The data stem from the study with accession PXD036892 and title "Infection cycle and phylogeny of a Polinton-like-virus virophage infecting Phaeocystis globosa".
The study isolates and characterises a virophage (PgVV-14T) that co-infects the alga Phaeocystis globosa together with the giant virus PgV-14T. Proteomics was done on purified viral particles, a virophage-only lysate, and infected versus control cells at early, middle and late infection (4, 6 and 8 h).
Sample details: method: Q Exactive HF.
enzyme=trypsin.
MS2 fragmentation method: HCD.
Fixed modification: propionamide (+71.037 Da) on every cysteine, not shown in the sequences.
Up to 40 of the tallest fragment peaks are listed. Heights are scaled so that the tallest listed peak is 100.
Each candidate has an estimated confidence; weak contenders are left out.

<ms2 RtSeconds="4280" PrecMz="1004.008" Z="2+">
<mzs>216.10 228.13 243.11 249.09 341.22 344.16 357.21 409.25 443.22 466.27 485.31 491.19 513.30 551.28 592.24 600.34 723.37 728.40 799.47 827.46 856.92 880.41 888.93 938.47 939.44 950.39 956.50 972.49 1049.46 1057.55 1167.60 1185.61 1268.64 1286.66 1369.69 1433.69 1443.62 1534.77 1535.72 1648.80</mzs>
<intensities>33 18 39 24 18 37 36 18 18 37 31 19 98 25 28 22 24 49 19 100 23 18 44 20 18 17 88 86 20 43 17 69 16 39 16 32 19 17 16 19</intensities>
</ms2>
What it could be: {"KIDGVSQVETQTM[+15.9949]TNQVL": 0.99}
Modifications: oxidation on M13
Bond coverage: 12 of 17
Protein match: Uncharacterized protein (PANT1444_LOCUS17507, A0A7S0NB29)
Residues the ladder does not order: K1-D3, G4-V5, T14-N15, V17-L18
Fragment annotation:
  216.10 SQ internal
  228.13 QV internal
  243.11 NQ internal
  249.09 TM[+15.9949] internal
  341.22 y3-H2O
  344.16 TNQ internal
  357.21 b3
  485.31 a5
  491.19 M[+15.9949]TNQ internal
  513.30 b5
  600.34 b6
  728.40 b7
  799.47 a8
  827.46 b8
  880.41 b16-NH3^2+
  888.93 b16^2+
  956.50 b9
  1057.55 b10
  1167.60 b11-H2O
  1185.61 b11
  1268.64 b12-H2O
  1286.66 b12
  1369.69 b13-CH4SO
  1433.69 b13
  1648.80 b15